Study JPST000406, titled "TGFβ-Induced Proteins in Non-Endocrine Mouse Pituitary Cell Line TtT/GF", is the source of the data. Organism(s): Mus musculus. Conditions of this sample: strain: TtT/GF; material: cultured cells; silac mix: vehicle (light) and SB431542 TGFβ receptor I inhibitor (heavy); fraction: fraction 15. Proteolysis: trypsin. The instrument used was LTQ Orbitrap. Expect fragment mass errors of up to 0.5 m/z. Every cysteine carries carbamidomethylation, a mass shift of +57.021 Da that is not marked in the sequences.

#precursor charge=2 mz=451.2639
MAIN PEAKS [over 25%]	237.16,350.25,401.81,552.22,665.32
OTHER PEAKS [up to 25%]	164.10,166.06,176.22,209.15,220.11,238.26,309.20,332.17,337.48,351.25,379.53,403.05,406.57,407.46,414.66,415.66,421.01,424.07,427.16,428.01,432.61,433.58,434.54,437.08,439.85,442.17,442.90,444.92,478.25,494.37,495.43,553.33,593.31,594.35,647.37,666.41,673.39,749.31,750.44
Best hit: VHIGADGVK[Label:13C(6)], very strong, 99%
PTMs: a heavy SILAC label on K9; Elemental formula: C33[13C]6H66N12O12; Theoretical neutral mass: 900.5124 Da; Intensity explained: 82%; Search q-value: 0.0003; From protein: AHNAK nucleoprotein (Ahnak, E9Q616); Position in protein: 5118-5126
Identified fragments:
y3: 309.20
y6: 552.22
y7: 665.32
y8²⁺: 401.81
b2: 237.16
b3: 350.25
b6: 593.31
b8: 749.31
b2-NH3: 220.11
a2: 209.15
p-H2O²⁺: 442.17
b3 isotope: 351.25
y6 isotope: 553.33
b6 isotope: 594.35
y7 isotope: 666.41
b8 isotope: 750.44